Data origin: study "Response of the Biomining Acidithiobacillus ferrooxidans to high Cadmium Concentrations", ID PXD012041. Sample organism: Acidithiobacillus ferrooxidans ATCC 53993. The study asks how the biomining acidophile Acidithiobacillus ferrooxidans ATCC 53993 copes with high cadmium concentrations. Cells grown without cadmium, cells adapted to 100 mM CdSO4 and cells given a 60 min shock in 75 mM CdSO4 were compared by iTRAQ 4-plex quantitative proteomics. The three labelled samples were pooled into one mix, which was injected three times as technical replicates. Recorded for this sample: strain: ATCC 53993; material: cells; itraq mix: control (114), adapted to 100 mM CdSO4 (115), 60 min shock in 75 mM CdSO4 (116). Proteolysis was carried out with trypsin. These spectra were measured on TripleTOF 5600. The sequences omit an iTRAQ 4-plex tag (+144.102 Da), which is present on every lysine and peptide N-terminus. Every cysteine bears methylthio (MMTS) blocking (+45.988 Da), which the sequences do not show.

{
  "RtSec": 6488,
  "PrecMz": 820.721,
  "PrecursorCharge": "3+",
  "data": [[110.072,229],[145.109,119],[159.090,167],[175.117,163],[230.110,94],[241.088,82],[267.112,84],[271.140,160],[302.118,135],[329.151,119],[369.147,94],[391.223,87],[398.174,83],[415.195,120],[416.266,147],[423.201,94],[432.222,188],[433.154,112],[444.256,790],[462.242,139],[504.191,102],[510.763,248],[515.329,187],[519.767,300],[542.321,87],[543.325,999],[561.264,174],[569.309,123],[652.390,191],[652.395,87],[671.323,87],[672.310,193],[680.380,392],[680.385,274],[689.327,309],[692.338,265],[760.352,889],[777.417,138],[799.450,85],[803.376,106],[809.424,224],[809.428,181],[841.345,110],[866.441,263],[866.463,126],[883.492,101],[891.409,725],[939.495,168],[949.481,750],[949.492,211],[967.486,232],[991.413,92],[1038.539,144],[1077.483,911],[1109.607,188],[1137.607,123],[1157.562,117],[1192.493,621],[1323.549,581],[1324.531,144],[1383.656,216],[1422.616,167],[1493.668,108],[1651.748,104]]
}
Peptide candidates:
#1 IGEVHEGTAVMDWMAQEQER, probability 99%
Mods: only the fixed ones | Molecular formula: C101[13C]3H162N29[15N]O35S2 | Explained intensity: 77% | Protein match: Elongation factor G (fusA, B5ELX6) | Protein positions: 40-59 | Protein's organism: Acidithiobacillus ferrooxidans | Residues the ladder does not order: I1-E3, Q18-E19
Ions assigned:
H immonium: 110.072
tag ion: 145.109
W immonium: 159.090
y(1): 175.117
y(3)-NH3: 415.195
a(3): 416.266
int GEVH: 423.201
y(3): 432.222
int MDW: 433.154
b(3): 444.256
int DWMA: 504.191
b(9)-H2O++: 510.763
a(4): 515.329
b(9)++: 519.767
b(4): 543.325
y(4): 561.264
b(10)++: 569.309
a(5): 652.390
y(5)-H2O: 671.323
b(5): 680.385
y(5): 689.327
b(12)++: 692.338
y(6): 760.352
b(6): 809.428
b(7): 866.441
y(7): 891.409
b(8)-H2O: 949.481
b(8): 967.486
b(9): 1038.539
y(8): 1077.483
a(10): 1109.607
b(10): 1137.607
y(9): 1192.493
y(10): 1323.549
b(12): 1383.656
y(11): 1422.616
y(12): 1493.668
y(14): 1651.748